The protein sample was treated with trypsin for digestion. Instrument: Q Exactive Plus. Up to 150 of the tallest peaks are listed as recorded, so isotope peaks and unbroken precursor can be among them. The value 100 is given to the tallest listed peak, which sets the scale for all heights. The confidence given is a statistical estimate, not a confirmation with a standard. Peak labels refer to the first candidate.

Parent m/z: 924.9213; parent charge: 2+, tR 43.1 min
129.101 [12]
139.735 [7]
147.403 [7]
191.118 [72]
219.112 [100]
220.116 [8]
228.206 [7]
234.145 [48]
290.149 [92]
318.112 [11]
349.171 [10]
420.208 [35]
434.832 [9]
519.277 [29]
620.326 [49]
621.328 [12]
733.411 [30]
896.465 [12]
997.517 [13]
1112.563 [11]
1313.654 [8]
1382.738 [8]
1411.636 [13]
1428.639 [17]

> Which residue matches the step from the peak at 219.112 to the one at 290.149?
Between the peaks lies a gap of 71.037, matching alanine (A), for which the residue mass is 71.037.

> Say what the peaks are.
- y2 +SK, 234.145
- y3 +D, 349.171
- y4 +A, 420.208
- y5 +V, 519.277
- y6 +T, 620.326
- y7 +L, 733.411
- y8 +Y, 896.465
- y9 +T, 997.517
- y13, 1428.639
- b2 +AF, 219.112
- b3 +A, 290.149
- y1-H2O, 129.101
- a2, 191.118
- int(AMD), 318.112
- b2 iso1, 220.116
- y6 iso1, 621.328

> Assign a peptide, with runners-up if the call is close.
AFAMDNSDTYLTVADSK (firm)